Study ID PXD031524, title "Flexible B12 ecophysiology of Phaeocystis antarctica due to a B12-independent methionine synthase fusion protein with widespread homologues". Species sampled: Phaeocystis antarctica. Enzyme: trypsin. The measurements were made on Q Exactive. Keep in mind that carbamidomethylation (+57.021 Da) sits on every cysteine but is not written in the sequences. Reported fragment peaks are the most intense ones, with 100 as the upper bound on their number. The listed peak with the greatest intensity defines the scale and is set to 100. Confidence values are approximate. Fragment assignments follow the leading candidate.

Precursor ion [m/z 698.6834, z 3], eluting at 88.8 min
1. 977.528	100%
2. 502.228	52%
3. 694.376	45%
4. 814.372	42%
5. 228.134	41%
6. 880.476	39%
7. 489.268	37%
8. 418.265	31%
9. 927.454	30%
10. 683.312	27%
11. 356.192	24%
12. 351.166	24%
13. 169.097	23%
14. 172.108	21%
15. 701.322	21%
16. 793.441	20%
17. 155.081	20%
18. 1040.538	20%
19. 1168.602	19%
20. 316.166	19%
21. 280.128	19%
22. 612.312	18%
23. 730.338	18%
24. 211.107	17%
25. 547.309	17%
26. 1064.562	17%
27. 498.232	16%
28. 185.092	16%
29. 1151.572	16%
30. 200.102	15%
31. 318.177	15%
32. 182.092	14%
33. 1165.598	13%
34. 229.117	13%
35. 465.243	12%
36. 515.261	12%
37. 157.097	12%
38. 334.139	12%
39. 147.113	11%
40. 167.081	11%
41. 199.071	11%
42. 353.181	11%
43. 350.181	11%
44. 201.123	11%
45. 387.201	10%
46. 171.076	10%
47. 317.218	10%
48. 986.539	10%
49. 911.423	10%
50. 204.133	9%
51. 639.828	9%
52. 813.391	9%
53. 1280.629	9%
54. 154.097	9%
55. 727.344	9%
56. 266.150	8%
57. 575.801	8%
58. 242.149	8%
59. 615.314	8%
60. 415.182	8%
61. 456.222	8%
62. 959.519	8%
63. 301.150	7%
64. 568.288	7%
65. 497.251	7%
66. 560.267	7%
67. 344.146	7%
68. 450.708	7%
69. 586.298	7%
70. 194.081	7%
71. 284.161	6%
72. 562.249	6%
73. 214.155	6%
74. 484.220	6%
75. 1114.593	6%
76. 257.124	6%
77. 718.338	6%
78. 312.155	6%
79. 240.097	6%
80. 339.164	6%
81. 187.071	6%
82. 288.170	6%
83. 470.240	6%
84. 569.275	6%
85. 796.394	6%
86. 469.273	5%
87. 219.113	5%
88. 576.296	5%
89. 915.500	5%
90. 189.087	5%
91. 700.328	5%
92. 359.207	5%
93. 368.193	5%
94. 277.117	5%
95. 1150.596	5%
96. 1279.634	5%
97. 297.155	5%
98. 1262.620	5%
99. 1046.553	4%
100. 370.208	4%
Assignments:
| m/z | ion |
|---|---|
| 147.113 | y1 |
| 157.097 | int. SP-28 |
| 167.081 | int. SP-18 |
| 169.097 | int. AP |
| 171.076 | int. TS-18 |
| 172.108 | a2 |
| 182.092 | b2-18 |
| 185.092 | int. SP |
| 187.071 | int. AD |
| 189.087 | int. TS |
| 200.102 | b2 |
| 201.123 | y4-17(2+) |
| 219.113 | int. AF |
| 229.117 | int. DL |
| 266.150 | int. PSV-18 |
| 277.117 | int. FE |
| 280.128 | b3-17 |
| 284.161 | int. PSV |
| 297.155 | b3 |
| 316.166 | int. PAF |
| 317.218 | y3 |
| 334.139 | int. FAD |
| 344.146 | int. DLD |
| 350.181 | b4-18 |
| 351.166 | b4-17 |
| 368.193 | b4 |
| 387.201 | int. APAF |
| 415.182 | int. ADLD |
| 418.265 | y4 |
| 489.268 | y9(2+) |
| 497.251 | b5-18 |
| 498.232 | b5-17 |
| 502.228 | int. PAFAD |
| 515.261 | b5 |
| 547.309 | y5 |
| 560.267 | int. PSVFE |
| 568.288 | b6-18 |
| 569.275 | b6-17 |
| 586.298 | b6 |
| 615.314 | int. PAFADL |
| 683.312 | b7-18 |
| 694.376 | y6 |
| 701.322 | b7 |
| 793.441 | y7 |
| 796.394 | b8-18 |
| 880.476 | y8 |
| 911.423 | b9-18 |
| 959.519 | y9-18 |
| 977.528 | y9 |
| 1046.553 | y10-18 |
| 1064.562 | y10 |
| 1165.598 | y11 |
| 1262.620 | y12-18 |
| 1280.629 | y12 |
Match: QAPAFADLDTSPSVFETGIK [high, 99%]
PTMs: none
Chemical formula: C94H144N22O32
Calculated monoisotopic mass: 2093.0317 Da
Precursor mass error: -1.6 ppm
Share of listed intensity explained: 62%
From protein: ATP synthase subunit beta (atpB, G9FI98)
Protein positions: 119-138
Taxon: Phaeocystis antarctica
Measured neutral mass: 2093.028 Da
Stretches of unproven order: Q1-A2, G18-I19